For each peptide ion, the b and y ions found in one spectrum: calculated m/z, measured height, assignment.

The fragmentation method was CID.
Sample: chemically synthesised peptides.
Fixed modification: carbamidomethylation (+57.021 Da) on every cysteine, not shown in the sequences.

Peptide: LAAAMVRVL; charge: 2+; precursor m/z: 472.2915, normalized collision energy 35
185.1284 37 b2
231.1703 12 y2
256.1656 30 b3
309.1938 5 y5++
327.2027 29 b4
344.7124 4 y6++
357.2100 16 b7++
380.2309 20 y7++
387.2714 42 y3
406.7442 41 b8++
415.7495 5 y8++
458.2432 42 b5
486.3398 90 y4
557.3116 23 b6
617.3803 83 y5
688.4174 44 y6
713.4127 27 b7
759.4545 100 y7
812.4811 24 b8
830.4917 7 y8

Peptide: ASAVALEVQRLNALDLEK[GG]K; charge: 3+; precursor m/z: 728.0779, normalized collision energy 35
230.1135 2 b3
329.1819 8 b4
389.2507 12 y2
400.2191 9 b5
430.2478 4 y6++
465.7664 2 y7++
513.3031 44 b6
518.2933 9 y3
522.7878 4 y8++
569.8326 8 b11++
579.3299 4 y9++
626.8541 15 b12++
631.3774 18 y4
642.3457 11 b7
657.3804 28 y10++
662.3726 56 b13++
718.9146 8 b14++
721.4097 1 y11++
741.4141 7 b8
746.4043 32 y5
770.9439 30 y12++
776.4281 9 b15++
832.9702 3 b16++
835.4652 85 y13++
859.4883 29 y6
869.4727 7 b9
892.0073 100 y14++
897.4915 5 b17++
927.5258 75 y15++
930.5255 16 y7
977.0600 21 y16++
1012.5786 16 y17++
1018.5604 4 b18++
1025.5739 6 b10
1044.5684 18 y8
1138.6578 6 b11
1157.6525 4 y9
1252.7008 2 b12
1323.7379 2 b13

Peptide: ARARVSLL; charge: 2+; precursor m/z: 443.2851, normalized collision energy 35
132.1019 10 y1
228.1455 17 b2
245.1860 13 y2
277.6797 13 b5++
299.1826 7 b3
321.1957 50 b6++
332.2180 7 y3
377.7378 100 b7++
407.7665 10 y7++
431.2864 17 y4
554.3521 7 b5
587.3875 3 y5
641.3842 10 b6
658.4246 40 y6
754.4683 17 b7